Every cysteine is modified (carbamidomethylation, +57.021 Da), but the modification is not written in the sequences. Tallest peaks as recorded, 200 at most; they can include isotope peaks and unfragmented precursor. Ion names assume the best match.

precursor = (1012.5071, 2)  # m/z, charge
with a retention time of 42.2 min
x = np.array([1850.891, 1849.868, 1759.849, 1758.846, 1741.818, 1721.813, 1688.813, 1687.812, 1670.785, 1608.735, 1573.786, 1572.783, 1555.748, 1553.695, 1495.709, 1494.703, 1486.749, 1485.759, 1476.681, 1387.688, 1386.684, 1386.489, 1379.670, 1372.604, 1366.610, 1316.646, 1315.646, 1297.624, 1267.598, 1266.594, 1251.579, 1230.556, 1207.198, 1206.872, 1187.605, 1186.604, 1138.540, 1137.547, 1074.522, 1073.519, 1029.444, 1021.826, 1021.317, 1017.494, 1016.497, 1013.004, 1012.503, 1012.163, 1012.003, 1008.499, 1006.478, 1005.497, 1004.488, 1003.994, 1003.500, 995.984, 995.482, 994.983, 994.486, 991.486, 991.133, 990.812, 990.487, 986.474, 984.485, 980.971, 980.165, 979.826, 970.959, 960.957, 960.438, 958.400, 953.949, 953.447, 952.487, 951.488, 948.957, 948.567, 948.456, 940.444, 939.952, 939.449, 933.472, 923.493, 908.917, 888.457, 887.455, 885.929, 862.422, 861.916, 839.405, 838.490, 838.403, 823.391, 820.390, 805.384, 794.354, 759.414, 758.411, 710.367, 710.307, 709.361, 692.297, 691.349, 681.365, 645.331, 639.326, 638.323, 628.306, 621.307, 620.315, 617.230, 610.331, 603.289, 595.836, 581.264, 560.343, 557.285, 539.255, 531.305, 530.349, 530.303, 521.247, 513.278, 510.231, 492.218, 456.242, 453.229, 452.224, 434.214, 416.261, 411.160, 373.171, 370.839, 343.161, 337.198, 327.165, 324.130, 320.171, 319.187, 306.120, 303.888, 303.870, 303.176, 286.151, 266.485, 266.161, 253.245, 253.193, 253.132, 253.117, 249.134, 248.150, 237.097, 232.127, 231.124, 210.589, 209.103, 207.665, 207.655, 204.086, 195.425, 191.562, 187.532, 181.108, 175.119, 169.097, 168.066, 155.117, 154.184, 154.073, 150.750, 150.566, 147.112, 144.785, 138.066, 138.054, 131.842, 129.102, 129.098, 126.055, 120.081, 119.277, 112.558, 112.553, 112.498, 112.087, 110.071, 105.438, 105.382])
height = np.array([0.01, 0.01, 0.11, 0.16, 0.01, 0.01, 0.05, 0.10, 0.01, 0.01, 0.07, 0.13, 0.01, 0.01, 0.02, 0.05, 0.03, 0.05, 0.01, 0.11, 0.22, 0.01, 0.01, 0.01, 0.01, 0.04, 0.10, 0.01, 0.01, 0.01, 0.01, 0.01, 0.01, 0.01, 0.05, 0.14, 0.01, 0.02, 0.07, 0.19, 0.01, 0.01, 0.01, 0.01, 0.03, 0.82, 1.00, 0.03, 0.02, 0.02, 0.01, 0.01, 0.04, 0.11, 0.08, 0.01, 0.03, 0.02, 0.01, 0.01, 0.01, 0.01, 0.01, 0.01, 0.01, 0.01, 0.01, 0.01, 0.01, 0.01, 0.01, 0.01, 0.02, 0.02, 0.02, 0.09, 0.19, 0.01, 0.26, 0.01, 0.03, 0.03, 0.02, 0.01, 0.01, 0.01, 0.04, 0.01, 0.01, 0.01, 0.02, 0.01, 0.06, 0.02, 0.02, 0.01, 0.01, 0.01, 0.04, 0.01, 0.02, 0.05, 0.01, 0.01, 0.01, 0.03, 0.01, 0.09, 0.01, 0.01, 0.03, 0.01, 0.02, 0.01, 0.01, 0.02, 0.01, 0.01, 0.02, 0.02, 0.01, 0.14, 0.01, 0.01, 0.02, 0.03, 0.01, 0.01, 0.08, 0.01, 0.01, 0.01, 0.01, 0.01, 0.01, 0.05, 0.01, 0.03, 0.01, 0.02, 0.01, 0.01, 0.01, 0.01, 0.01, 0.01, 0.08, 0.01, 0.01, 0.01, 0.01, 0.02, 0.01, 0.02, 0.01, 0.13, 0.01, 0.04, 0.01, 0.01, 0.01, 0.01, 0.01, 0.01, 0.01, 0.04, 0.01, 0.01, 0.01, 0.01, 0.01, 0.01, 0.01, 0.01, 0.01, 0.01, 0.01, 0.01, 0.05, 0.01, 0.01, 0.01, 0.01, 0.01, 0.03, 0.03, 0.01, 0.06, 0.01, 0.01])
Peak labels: 175.12 = y1; 303.18 = y2; 416.26 = y3; 530.30 = y4; 645.33 = y5; 758.41 = y6; 887.46 = y7; 1016.50 = y8; 1073.52 = y9; 1186.60 = y10; 1315.65 = y11; 1386.68 = y12; 1485.76 = y13; 1572.78 = y14; 1687.81 = y15; 1758.85 = y16; 948.46 = y17 2+; 266.16 = b2; 337.20 = b3; 452.22 = b4; 539.26 = b5; 638.32 = b6; 709.36 = b7; 838.40 = b8; 951.49 = b9; 1008.50 = b10; 1137.55 = b11; 1266.59 = b12; 1379.67 = b13; 1494.70 = b14; 1608.74 = b15; 286.15 = y2-NH3; 513.28 = y4-NH3; 628.31 = y5-NH3; 1297.62 = y11-H2O; 1555.75 = y14-NH3; 1670.79 = y15-NH3; 1741.82 = y16-NH3; 939.45 = y17-H2O 2+; 248.15 = b2-H2O; 249.13 = b2-NH3; 319.19 = b3-H2O; 320.17 = b3-NH3; 434.21 = b4-H2O; 521.25 = b5-H2O; 620.32 = b6-H2O; 691.35 = b7-H2O; 820.39 = b8-H2O; 933.47 = b9-H2O; 1476.68 = b14-H2O; 610.33 = a6; 681.37 = a7; 923.49 = a9; 1003.50 = p-H2O 2+; 1003.99 = p-NH3 2+; 1012.50 = p 2+; 181.11 = internal-HA-CO; 209.10 = internal-HA; 324.13 = internal-HAD; 343.16 = internal-IDN; 373.17 = internal-ADSV; 411.16 = internal-HADS; 456.24 = internal-IDNL; 110.07 = imm H; 112.09 = imm R-NH3; 453.23 = b4 M+1; 531.31 = y4 M+1; 639.33 = b6 M+1; 710.37 = b7 M+1; 759.41 = y6 M+1; 839.41 = b8 M+1; 888.46 = y7 M+1; 939.95 = y17-H2O 2+ M+1; 948.96 = y17 2+ M+1; 952.49 = b9 M+1; 1004.49 = p-NH3 2+ M+1; 1013.00 = p 2+ M+1; 1017.49 = y8 M+1; 1074.52 = y9 M+1; 1187.61 = y10 M+1; 1267.60 = b12 M+1; 1316.65 = y11 M+1; 1387.69 = y12 M+1; 1486.75 = y13 M+1; 1495.71 = b14 M+1; 1573.79 = y14 M+1; 1688.81 = y15 M+1; 1759.85 = y16 M+1
Call: KHADSVAELGEQ[Deamidated]IDNLQR
Certainty: secure
Calculated monoisotopic mass: 2022.9970 Da
Mass error: +1.3 ppm
Backbone bonds with an ion: 17 of 17
Neutral mass: 2023.000 Da
Order taken from the database: none

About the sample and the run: The sample originates from Homo sapiens. Sample details: material: right atrium biopsy; clinical group: mitral valve regurgitation; fraction: 9. Proteins were proteolysed with trypsin. Recorded with HCD fragmentation (instrument: Q Exactive).